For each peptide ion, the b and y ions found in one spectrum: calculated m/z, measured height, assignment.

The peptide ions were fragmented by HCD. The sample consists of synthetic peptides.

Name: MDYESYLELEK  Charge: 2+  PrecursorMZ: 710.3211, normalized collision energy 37
[247.075,100] = b2
[389.239,51] = y3
[881.461,41] = y7
[518.282,39] = y4
[631.366,29] = y5
[276.155,28] = y2
[147.113,27] = y1
[410.138,18] = b3
[1010.504,17] = y8
[794.429,16] = y6
[1173.567,7] = y9
[1288.594,6] = y10
[539.181,1] = b4

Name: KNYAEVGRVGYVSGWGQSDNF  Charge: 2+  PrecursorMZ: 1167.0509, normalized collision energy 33
[918.479,100] = b8
[243.145,73] = b2
[406.208,70] = b3
[1027.490,66] = b19++
[280.129,66] = y2
[606.288,62] = b5
[705.357,61] = b6
[1336.701,58] = b12
[926.460,57] = b17++
[833.920,50] = b15++
[477.246,50] = b4
[1237.632,43] = b11
[1084.511,41] = b20++
[667.268,41] = y6
[482.188,41] = y4
[1017.548,37] = b9
[862.431,37] = b16++
[1074.569,31] = b10
[853.348,27] = y7
[610.247,24] = y5
[997.401,24] = y9
[1480.754,22] = b14
[1423.733,21] = b13
[969.977,16] = b18++
[910.369,16] = y8
[740.881,14] = b14++
[1628.745,14] = y15
[166.086,14] = y1
[395.156,11] = y3
[762.378,10] = b7
[712.370,10] = b13++

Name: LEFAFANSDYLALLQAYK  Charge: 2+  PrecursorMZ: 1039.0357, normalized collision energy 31
[243.134,100] = b2
[390.202,76] = b3
[622.356,57] = y5
[1398.726,50] = y12
[806.477,49] = y7
[509.272,45] = y4
[1469.763,44] = y13
[461.239,43] = b4
[735.440,38] = y6
[381.213,38] = y3
[1284.683,35] = y11
[919.561,27] = y8
[1197.651,27] = y10
[310.176,24] = y2
[1082.625,23] = y9
[1616.832,21] = y14
[147.113,12] = y1
[608.308,11] = b5
[679.345,9] = b6
[995.447,7] = b9
[808.920,6] = y14++
[793.388,3] = b7
[1687.869,3] = y15
[1158.510,2] = b10
[880.420,2] = b8

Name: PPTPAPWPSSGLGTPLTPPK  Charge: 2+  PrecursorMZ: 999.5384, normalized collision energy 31
[341.218,100] = y3
[244.166,17] = y2
[747.382,10] = b7
[1346.674,10] = b14
[464.250,9] = b5
[652.403,8] = y6
[442.266,8] = y4
[296.160,8] = b3
[1657.858,7] = b17
[1251.694,6] = y13
[147.113,3] = y1
[719.390,3] = y14++
[1534.826,3] = y15
[851.962,3] = y17++
[195.113,3] = b2
[1188.605,3] = b12
[1075.521,2] = b11
[1556.811,2] = b16
[767.917,2] = y15++
[951.012,2] = y19++
[1245.626,2] = b13
[810.472,1] = y8
[1018.499,1] = b10
[931.467,1] = b9
[626.351,1] = y13++

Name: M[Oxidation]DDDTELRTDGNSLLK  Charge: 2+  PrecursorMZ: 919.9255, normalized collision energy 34
[260.197,100] = y2
[147.113,88] = y1
[788.894,39] = y14++
[263.070,32] = b2
[733.789,29] = b13++
[631.377,26] = y6
[731.381,25] = y13++
[673.867,24] = y12++
[493.124,19] = b4
[1208.474,17] = b10
[460.313,14] = y4
[378.097,14] = b3
[373.281,14] = y3
[1466.570,13] = b13
[1579.654,13] = b14
[690.273,13] = b12++

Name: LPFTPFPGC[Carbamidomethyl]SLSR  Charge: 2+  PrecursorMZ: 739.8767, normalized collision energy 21
[1020.493,100] = y9
[683.335,49] = y12++
[459.260,46] = b4
[776.372,29] = y7
[510.750,19] = y9++
[1121.541,19] = y10
[1268.609,16] = y11
[703.381,13] = b6
[561.274,12] = y10++
[211.144,10] = b2
[358.213,10] = b3
[634.808,8] = y11++
[923.440,5] = y8

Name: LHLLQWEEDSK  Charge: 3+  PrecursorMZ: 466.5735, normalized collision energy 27
[607.257,100] = y5
[364.234,81] = b3
[478.214,80] = y4
[793.336,78] = y6
[605.377,73] = b5
[477.318,59] = b4
[234.145,56] = y2
[251.150,49] = b2
[349.172,23] = y3
[791.456,22] = b6
[397.172,10] = y6++
[147.113,8] = y1
[303.192,7] = b5++
[396.232,5] = b6++
[461.201,5] = y7++
[460.753,2] = b7++
[304.132,1] = y5++
[920.499,1] = b7
[239.163,1] = b4++
[642.815,1] = y10++
[239.611,1] = y4++

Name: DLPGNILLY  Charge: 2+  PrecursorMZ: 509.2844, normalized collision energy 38
[182.081,100] = y1
[610.320,25] = b6
[295.165,17] = y2
[497.235,12] = b5
[229.118,9] = b2
[723.404,9] = b7